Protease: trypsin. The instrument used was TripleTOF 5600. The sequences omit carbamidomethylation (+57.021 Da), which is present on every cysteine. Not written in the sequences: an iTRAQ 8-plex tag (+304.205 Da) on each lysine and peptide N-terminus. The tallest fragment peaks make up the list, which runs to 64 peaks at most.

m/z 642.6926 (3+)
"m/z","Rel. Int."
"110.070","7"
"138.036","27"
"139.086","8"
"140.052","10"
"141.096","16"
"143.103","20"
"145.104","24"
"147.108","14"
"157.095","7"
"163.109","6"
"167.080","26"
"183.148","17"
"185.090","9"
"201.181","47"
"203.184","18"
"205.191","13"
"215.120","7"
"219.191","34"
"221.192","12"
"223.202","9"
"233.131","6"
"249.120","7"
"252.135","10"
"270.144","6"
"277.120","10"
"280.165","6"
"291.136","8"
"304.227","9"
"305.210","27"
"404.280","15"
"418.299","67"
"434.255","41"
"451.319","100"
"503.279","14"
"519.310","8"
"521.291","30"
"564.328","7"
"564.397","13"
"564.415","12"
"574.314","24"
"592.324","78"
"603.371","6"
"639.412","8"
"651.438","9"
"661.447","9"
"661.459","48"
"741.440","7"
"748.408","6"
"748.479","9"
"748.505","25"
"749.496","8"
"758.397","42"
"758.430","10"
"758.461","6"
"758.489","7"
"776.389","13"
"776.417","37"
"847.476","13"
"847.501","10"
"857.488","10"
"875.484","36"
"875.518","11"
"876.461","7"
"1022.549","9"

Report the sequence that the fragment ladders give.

The precursor has m/z 642.6926 and charge 3+, which gives a neutral mass of 1925.056 Da.

The y series goes from the C-terminus, and its starting value is water plus a proton (19.018):
y1 451.319: +432.301 = K(+304.21)
y2 564.397: +113.078 = L/I
y3 661.459: +97.062 = P
Gap from the last y ion to MH+: 1264.60 = residues left unassigned

b series (read from the N-terminus; start 1.007, a proton):
b1 434.255: +433.248 = E with the terminal +304.21
b2 521.291: +87.036 = S
b3 592.324: +71.033 = A
b5 776.417: +184.093 = a gap that could be P + S
b6 875.484: +99.067 = V
b7 1022.549: +147.065 = F

The complement of y 661.459 lies 243.06 from b 1022.549: residues left unassigned

These singly charged ions give only part of the sequence: ESA(184.093 Da)VF(243.06 Da)PLK. L is written for L/I.

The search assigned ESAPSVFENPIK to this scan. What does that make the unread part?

Gap 184.093 -> PS (184.085)
Gap 243.06 -> EN (243.086)
Total: 1925.072 Da calculated, 1925.056 Da from the precursor.

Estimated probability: 99%
Fragment ions:
y1 451.319
y2 564.397
y3 661.459
b1 434.255
b2 521.291
b3 592.324
b5 776.417
b6 875.484
b7 1022.549
y4-NH3 758.461
b2-H2O 503.279
b3-H2O 574.314
b5-H2O 758.397
a3 564.328
internal FE 277.120